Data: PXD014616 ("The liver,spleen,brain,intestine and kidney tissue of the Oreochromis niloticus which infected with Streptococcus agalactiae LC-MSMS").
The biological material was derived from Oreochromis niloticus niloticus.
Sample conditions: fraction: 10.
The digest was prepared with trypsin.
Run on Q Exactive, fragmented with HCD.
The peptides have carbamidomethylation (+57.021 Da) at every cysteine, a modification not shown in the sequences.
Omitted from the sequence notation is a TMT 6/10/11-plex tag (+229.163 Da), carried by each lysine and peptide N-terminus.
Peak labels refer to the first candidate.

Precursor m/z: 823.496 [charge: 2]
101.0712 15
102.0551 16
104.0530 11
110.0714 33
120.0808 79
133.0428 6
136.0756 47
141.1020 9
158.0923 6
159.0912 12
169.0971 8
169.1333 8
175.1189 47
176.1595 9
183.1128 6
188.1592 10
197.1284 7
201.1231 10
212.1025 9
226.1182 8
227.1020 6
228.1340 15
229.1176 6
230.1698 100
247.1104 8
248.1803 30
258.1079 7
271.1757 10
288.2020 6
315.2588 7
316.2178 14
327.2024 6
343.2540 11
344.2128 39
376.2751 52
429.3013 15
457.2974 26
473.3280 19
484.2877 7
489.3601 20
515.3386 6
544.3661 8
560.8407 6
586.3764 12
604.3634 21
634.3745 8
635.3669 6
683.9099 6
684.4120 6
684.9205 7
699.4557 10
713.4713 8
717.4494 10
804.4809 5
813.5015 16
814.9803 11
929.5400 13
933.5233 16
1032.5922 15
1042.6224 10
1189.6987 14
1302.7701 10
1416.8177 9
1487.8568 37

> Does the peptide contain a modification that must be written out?
Modifications to report: none.

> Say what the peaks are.
175.1189 (y1+) | 288.2020 (y2+) | 713.4713 (y6+) | 929.5400 (y8+) | 1042.6224 (y9+) | 1189.6987 (y10+) | 1302.7701 (y11+) | 344.2128 (b1+) | 457.2974 (b2+) | 604.3634 (b3+) | 717.4494 (b4+) | 804.4809 (b5+) | 933.5233 (b6+) | 1032.5922 (b7+) | 158.0923 (y1-NH3+) | 271.1757 (y2-NH3+) | 484.2877 (y4-NH3+) | 316.2178 (a1+) | 429.3013 (a2+) | 814.9803 (precursor-NH3++) | 327.2024 (int VLN) | 102.0551 (immonium E) | 120.0808 (immonium F) | 230.1698 (cleaved tag)

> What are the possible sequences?
NLFLSEVLNVIR (high, 99%)

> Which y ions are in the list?
y1, y2, y6, y8, y9, y10 and y11.